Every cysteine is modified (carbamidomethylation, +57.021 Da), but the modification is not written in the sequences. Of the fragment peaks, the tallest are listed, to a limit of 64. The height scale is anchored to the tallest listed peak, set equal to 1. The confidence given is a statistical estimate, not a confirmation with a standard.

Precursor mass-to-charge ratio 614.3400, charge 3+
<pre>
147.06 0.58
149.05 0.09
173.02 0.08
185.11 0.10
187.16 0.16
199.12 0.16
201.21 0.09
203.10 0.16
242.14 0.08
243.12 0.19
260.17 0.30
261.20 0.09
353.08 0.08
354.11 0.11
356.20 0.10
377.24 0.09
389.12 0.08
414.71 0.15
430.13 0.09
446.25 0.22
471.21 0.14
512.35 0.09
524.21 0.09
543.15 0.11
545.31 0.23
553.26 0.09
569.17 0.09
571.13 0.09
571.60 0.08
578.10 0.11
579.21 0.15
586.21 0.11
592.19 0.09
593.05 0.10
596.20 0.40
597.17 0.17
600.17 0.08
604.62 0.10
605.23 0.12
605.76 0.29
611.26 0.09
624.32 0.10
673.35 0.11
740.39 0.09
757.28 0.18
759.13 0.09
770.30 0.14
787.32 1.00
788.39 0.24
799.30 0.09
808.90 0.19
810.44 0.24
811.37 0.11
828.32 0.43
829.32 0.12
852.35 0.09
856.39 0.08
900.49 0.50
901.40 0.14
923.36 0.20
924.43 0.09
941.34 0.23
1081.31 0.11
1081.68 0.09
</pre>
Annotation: 147.06 -> y1, 242.14 -> b2, 243.12 -> y2-NH3, 260.17 -> y2, 353.08 -> b3-H2O, 354.11 -> b3-NH3, 414.71 -> b8²⁺, 446.25 -> y4, 471.21 -> b9²⁺, 545.31 -> y5, 624.32 -> b6-H2O, 673.35 -> y6, 757.28 -> b7, 787.32 -> y7, 788.39 -> y7 13C, 828.32 -> b8, 829.32 -> b8 13C, 900.49 -> y8, 901.40 -> y8 13C
Shortlist:
1. QLEASLDALLNQVADLK [99%]
Elemental formula: C80H137N21O28; Precursor error: +2.2 ppm; From protein: Mediator of RNA polymerase II transcription subunit 8 (Med8, Q9D7W5); Taxon: Mus musculus; Order not fixed by the main ion series: Q1-L2, E3-D7, A14-D15

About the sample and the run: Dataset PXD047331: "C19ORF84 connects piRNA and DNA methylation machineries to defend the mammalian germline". Sample source (organism): Mus musculus. The sample was digested using trypsin. Fragmentation was carried out by HCD, with Orbitrap Fusion Lumos as the instrument. Fragment m/z values are accurate only to about 0.5.